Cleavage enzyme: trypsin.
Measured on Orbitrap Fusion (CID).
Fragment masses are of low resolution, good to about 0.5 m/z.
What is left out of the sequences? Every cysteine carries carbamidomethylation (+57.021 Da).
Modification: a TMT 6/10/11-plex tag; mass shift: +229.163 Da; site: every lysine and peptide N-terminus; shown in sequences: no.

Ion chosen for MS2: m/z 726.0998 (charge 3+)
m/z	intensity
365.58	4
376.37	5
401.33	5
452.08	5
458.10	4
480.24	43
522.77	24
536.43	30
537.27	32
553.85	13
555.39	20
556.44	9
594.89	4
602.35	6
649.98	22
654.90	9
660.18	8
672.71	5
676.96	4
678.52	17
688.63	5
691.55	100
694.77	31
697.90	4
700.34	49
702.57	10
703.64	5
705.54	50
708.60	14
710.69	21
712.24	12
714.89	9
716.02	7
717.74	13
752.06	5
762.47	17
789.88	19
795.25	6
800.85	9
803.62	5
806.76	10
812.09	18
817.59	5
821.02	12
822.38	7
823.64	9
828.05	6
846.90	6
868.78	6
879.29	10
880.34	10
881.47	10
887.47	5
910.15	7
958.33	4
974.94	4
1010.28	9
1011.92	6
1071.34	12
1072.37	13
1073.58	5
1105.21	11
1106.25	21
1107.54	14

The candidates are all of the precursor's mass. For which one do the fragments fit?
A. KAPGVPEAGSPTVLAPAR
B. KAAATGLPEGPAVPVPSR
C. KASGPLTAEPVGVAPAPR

Answer: B

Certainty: highly likely, 90%
Annotation:
458.10  y4
536.43  b7^2
688.63  y14^2
712.24  b3-NH3
795.25  y17^2
822.38  y8
879.29  y9
958.33  b6
1071.34  b7
1105.21  y11